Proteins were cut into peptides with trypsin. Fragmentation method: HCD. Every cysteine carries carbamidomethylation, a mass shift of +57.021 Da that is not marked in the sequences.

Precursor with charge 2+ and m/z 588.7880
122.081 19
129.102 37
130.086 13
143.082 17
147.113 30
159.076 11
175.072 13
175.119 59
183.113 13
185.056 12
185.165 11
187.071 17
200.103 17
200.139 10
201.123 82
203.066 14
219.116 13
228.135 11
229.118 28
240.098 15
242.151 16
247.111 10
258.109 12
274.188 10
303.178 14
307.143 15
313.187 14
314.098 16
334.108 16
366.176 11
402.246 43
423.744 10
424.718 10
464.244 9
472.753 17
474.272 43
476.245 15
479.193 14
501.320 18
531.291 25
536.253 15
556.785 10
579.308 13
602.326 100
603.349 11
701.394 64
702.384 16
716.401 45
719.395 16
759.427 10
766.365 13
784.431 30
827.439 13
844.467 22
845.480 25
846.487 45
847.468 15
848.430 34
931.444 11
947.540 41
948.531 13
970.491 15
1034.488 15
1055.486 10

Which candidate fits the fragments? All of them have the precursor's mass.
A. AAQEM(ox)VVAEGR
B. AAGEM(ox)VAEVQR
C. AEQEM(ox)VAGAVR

Answer B: AAGEM(ox)VAEVQR. Number of matched b and y ions: 4 for A, 11 for B and 6 for C.

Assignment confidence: 0.99
Fragment ions: 143.082 b2; 175.119 y1; 200.103 b3; 240.098 internal-AGE-H2O; 258.109 internal-AGE; 303.178 y2; 334.108 internal-GEM(ox); 402.246 y3; 424.718 y7^2+; 531.291 y4; 556.785 p-CH4SO^2+; 602.326 y5; 701.394 y6; 784.431 y7-CH4SO; 848.430 y7; 970.491 y9-CH4SO; 1034.488 y9